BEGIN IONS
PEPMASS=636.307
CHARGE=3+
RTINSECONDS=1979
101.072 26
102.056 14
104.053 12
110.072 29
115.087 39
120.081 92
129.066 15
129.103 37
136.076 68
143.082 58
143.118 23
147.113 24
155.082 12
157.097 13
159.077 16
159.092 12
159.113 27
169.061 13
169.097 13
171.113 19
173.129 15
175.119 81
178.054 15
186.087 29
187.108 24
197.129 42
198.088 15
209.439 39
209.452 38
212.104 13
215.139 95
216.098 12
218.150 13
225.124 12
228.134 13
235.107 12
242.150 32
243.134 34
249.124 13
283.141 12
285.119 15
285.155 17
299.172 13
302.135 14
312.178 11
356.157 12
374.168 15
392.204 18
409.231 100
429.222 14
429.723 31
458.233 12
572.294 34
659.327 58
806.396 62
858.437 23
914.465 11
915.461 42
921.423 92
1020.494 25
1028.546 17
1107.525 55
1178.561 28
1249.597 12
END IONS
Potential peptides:
1. AAVGQSGSAASVDFSYPHR - 0.99
Mods: none | Elemental formula: C82H123N25O28 | Calculated mass: 1905.8969 Da | Share of listed intensity explained: 66% | Bonds covered: 14 of 18 | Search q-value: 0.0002 | Precursor neutral mass: 1905.899 Da | Order taken from the database: Q5-S8
Peak annotations: 101.072 -> immonium Q; 110.072 -> immonium H; 115.087 -> a2+; 120.081 -> immonium F; 129.103 -> internal VG-CO; 136.076 -> immonium Y; 143.082 -> b2+; 143.118 -> internal AV-CO; 157.097 -> internal VG; 159.077 -> internal SA; 159.113 -> internal SV-CO; 169.097 -> internal SV-H2O; 171.113 -> internal AV; 175.119 -> y1+; 186.087 -> internal GQ; 187.108 -> internal SV; 198.088 -> internal QS-H2O; 216.098 -> internal QS; 228.134 -> internal AVG; 235.107 -> internal FS; 242.150 -> b3+; 285.155 -> internal VGQ; 299.172 -> b4+; 302.135 -> internal SVD; 312.178 -> y2+; 392.204 -> y3-NH3+; 409.231 -> y3+; 572.294 -> y4+; 659.327 -> y5+; 806.396 -> y6+; 921.423 -> y7+; 1020.494 -> y8+; 1107.525 -> y9+; 1178.561 -> y10+; 1249.597 -> y11+

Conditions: The sample was prepared from Macrostomum lignano. Experimental condition: strain: DV1; material: tail tissue; extract: deglycosylated. Proteolysis: trypsin. The peptide ions were fragmented by HCD; the mass spectrometer was Q Exactive.